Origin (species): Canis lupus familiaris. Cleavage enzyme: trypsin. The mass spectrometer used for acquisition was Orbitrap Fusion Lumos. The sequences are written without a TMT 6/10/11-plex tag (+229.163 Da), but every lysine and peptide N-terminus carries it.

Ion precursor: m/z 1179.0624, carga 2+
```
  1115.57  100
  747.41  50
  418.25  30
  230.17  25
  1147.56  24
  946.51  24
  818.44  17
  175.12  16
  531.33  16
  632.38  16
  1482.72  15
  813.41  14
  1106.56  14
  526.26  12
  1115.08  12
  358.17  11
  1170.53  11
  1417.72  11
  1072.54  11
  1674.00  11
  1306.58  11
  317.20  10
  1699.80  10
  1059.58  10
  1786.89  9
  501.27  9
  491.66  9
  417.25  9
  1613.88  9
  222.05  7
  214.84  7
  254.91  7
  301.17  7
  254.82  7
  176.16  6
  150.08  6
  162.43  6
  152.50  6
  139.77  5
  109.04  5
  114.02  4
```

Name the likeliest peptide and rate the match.
- STLTDAQLGNADM(ox)EM(ox)TLER, probability 0.99

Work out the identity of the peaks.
[(175.12, "y1"), (230.17, "whole tag"), (317.20, "b1"), (417.25, "y3"), (418.25, "b2"), (501.27, "y4-NH3"), (531.33, "b3"), (632.38, "b4"), (747.41, "b5"), (818.44, "b6"), (946.51, "b7"), (1059.58, "b8")]

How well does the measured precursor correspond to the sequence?
Error in ppm: +0.6 (calculated m/z 1179.0617).

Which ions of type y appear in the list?
y1 and y3.

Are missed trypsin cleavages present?
There are none.

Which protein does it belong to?
Plakophilin-2 (PKP2, A0A8C0PIH0), residues 397 to 415; the same sequence is also encoded elsewhere (other genes: 2).